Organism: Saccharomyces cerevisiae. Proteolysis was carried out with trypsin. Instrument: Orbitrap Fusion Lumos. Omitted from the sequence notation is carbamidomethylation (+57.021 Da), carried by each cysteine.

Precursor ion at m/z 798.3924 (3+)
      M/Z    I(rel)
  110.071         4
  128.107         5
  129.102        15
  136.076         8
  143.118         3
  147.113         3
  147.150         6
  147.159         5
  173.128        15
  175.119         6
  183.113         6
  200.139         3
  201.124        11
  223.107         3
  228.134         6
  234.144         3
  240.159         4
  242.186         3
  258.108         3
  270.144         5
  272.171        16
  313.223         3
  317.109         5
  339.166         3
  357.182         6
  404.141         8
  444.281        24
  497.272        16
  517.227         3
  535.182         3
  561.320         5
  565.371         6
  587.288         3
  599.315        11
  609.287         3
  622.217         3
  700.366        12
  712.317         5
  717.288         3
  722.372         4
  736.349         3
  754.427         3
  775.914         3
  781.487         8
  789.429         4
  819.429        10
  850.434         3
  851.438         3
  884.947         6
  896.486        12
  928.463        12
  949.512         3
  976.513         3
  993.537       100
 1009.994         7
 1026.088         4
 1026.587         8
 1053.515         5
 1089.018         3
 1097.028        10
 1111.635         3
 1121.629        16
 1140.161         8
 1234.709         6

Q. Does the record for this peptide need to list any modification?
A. No, nothing to report.

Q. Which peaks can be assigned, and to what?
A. 136.076 imm Y | 173.128 a2 | 175.119 y1 | 183.113 b2-H2O | 201.124 b2 | 242.186 internal IK | 270.144 b3-H2O | 272.171 y2 | 317.109 internal SND | 404.141 internal SSND | 497.272 y9++ | 561.320 y10++ | 599.315 y5 | 700.366 y6 | 775.914 y14++ | 819.429 y15++ | 884.947 y16++ | 896.486 y8 | 928.463 y17++ | 976.513 y9-NH3 | 993.537 y9 | 1009.994 y18++ | 1053.515 y19++ | 1097.028 y20++ | 1121.629 y10 | 1234.709 y11

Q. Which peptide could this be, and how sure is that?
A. VTSSYSMSSNDIKPPVTPTEPR (near certain, 99%)

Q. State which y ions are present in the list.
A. y1, y2, y5, y6, y8, y9, y10, y11, y14, y15, y16, y17, y18, y19 and y20.